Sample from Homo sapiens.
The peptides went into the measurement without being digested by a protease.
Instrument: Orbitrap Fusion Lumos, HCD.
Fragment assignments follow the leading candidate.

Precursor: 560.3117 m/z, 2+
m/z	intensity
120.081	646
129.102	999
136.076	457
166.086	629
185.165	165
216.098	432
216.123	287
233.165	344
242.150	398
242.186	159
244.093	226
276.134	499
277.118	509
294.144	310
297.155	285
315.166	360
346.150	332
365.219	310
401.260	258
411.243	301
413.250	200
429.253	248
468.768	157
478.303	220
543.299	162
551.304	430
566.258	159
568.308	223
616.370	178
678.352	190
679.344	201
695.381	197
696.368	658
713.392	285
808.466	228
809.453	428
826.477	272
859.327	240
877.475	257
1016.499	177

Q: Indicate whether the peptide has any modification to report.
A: Nope.

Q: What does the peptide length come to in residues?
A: It contains 9 residues.

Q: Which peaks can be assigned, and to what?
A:
- 166.086: y1
- 294.144: y2
- 216.098: b2
- 713.392: b6
- 826.477: b7
- 276.134: y2-H2O
- 277.118: y2-NH3
- 568.308: b5-NH3
- 695.381: b6-H2O
- 696.368: b6-NH3
- 808.466: b7-H2O
- 809.453: b7-NH3
- 468.768: b8-H2O^2
- 551.304: parent-H2O^2
- 242.150: internal-LQ
- 242.186: internal-KL
- 120.081: imm F

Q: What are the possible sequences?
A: QSQKLQIQF
Conf.: secure

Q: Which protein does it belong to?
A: A-kinase anchor protein 9 (AKAP9, Q99996), residues 234 to 242.

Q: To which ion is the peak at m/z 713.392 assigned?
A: The identity of the m/z 713.392 peak is b6: the first 6 residues (QSQKLQ), charge 1+.

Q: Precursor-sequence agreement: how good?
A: The m/z calculates to 560.3115, so the error is +0.4 ppm.